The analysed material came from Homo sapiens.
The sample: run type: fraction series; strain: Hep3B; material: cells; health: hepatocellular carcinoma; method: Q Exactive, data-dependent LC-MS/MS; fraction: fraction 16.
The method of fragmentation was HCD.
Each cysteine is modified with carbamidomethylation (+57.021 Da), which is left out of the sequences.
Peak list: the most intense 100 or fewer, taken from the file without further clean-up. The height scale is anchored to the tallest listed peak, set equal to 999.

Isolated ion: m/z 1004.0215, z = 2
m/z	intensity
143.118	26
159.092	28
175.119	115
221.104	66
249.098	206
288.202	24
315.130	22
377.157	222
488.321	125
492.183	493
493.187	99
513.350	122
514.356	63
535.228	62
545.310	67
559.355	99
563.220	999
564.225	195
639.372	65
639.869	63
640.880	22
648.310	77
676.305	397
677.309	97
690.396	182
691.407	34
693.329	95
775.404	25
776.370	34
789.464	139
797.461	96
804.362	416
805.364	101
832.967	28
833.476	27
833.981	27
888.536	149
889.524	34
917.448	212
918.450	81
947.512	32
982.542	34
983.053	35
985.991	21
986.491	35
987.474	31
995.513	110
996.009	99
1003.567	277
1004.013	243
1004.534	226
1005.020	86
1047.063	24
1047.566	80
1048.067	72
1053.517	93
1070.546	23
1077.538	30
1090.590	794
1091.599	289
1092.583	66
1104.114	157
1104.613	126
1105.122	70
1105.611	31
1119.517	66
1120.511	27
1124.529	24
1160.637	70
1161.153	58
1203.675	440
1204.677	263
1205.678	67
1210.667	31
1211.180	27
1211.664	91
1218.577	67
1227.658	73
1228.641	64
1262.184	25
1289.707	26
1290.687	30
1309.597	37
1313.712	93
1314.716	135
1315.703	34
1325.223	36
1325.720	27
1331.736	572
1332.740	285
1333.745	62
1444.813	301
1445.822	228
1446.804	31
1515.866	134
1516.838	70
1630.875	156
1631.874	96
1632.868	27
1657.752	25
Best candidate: (pyro)-QHQDALQISDVVMASLLR [confident]
Modifications: cyclisation to pyroglutamate on the N-terminus
Calculated mass: 2006.0255 Da
Precursor error: +1.5 ppm
Bonds covered: 14 of 17
Protein's organism: Homo sapiens
Marked peaks:
- 563.22: b5
- 1090.59: y10
- 1331.74: y12
- 492.18: b4
- 1203.68: y11
- 804.36: b7
- 676.31: b6
- 1444.81: y13
- 1091.60: y10 iso1
- 1332.74: y12 iso1
- 1204.68: y11 iso1
- 1004.01: p^2+
- 1445.82: y13 iso1
- 377.16: b3
- 917.45: b8
- 249.10: b2
- 564.23: b5 iso1
- 690.40: y6
- 1630.88: y15
- 888.54: y8
- 789.46: y7
- 1314.72: y12-17
- 1515.87: y14
- 488.32: y4
- 175.12: y1
- 995.51: p-17^2+
- 805.36: b7 iso1
- 559.36: y5
- 493.19: b4 iso1
- 996.01: p-17^2+ iso1
- 677.31: b6 iso1
- 1631.87: y15 iso1
- 1313.71: y12-18
- 918.45: b8 iso1
- 648.31: a6
- 1205.68: y11 iso2
- 1218.58: b11
- 1119.52: b10
- 221.10: a2
- 1333.75: y12 iso2
- 535.23: a5
- 776.37: a7
- 1120.51: b10 iso1
- 1632.87: y15 iso2
- 288.20: y2
- 315.13: internal-QDA